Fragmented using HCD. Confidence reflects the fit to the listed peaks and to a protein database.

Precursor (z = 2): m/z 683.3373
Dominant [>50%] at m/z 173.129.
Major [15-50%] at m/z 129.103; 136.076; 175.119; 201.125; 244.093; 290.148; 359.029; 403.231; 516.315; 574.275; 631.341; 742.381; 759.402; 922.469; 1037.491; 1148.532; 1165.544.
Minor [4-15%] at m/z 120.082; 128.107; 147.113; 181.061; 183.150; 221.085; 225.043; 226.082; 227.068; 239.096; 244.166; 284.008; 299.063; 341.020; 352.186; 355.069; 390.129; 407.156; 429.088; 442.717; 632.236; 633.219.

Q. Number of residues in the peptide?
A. It contains 11 residues.

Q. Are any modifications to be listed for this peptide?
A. No modifications to list.

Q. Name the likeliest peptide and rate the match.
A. TVQDYQDLIDR - 0.99

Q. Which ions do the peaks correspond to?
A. 175.119 is y(1), 290.148 is y(2), 403.231 is y(3), 516.315 is y(4), 631.341 is y(5), 759.402 is y(6), 922.469 is y(7), 1037.491 is y(8), 1165.544 is y(9), 201.125 is b(2), 742.381 is y(6)-17, 1148.532 is y(9)-17, 574.275 is y(9)-18(2+), 173.129 is a(2), 244.093 is internal-QD, 407.156 is internal-QDY, 136.076 is Y immonium

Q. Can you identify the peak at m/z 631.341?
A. What appears at m/z 631.341 is y(5), namely the last 5 residues (DLIDR), charge 1+.

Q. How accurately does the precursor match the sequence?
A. Taking 683.3359 as the calculated m/z, the error equals +2.1 ppm.